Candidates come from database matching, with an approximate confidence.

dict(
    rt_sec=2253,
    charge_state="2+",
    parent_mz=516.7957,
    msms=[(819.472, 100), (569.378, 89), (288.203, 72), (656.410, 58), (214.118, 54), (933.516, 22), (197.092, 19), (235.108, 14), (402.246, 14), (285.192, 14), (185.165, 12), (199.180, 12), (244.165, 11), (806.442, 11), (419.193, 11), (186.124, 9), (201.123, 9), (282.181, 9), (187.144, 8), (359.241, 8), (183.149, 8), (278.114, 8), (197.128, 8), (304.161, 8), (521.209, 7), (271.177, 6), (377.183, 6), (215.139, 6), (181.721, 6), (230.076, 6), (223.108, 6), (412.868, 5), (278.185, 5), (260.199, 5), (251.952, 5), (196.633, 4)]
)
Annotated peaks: 186.124 a2 | 197.092 b2-NH3 | 214.118 b2 | 271.177 y2-NH3 | 278.114 int(NY) | 282.181 int(PLA) | 285.192 y5²⁺ | 288.203 y2 | 359.241 y3 | 377.183 b3 | 569.378 y5 | 656.410 y6 | 819.472 y7 | 933.516 y8
Candidate peptides:
1) VNYSPLAIR, probability 0.99
Modifications: none; Monoisotopic mass: 1031.5764 Da; Error: +0.5 ppm; Matched intensity: 72%; Bonds covered: 6 of 8; Protein: Zinc metallopeptidase (CT0786, Q8KEA3); Neutral mass: 1031.577 Da; Stretches of unproven order: P5-L6, I8-R9

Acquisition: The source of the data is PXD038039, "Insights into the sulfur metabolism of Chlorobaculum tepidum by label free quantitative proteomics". Derived from Chlorobaculum tepidum TLS. Sample details: material: extracellular sulfur globules; time: 40 hours post incubation. The peptides result from digestion with trypsin. Fragmentation mode: HCD.